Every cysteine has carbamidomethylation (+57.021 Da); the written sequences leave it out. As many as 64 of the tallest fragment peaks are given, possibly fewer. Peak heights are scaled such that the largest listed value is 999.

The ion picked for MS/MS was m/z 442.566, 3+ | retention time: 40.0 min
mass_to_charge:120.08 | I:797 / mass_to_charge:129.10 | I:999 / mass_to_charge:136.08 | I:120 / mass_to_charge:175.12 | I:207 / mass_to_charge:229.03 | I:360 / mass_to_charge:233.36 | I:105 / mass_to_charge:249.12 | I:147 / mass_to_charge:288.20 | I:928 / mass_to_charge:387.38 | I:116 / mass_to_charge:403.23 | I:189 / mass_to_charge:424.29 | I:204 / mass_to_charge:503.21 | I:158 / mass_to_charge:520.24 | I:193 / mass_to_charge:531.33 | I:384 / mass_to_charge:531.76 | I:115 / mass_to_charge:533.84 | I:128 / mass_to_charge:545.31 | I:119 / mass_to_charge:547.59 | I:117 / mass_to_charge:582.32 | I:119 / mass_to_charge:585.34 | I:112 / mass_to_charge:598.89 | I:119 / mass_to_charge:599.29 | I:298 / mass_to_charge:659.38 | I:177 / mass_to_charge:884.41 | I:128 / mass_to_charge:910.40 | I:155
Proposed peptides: {"KFEDFQKDLR": "99%"}
Molecular formula: C60H92N16O18
Share of listed intensity explained: 51%
Cleavages seen: 7 of 9
Protein match: Formin-2 (FMN2, Q9NZ56)
Taxon: Homo sapiens
Residues the ladder does not order: F2-D4
What each peak is: 120.08 immonium F, 175.12 y_1, 288.20 y_2, 403.23 y_3, 503.21 b_4-NH3, 520.24 b_4, 531.33 y_4, 599.29 y_9^2, 659.38 y_5

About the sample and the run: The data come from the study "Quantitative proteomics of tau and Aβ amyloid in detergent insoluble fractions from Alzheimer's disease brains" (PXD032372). The sample under study is from Homo sapiens. Experimental condition: material: frontal cortex; clinical group: Alzheimer's disease. Proteins were proteolysed with Lys-N. Mass spectrometer: Orbitrap Eclipse. Fragmentation method: HCD.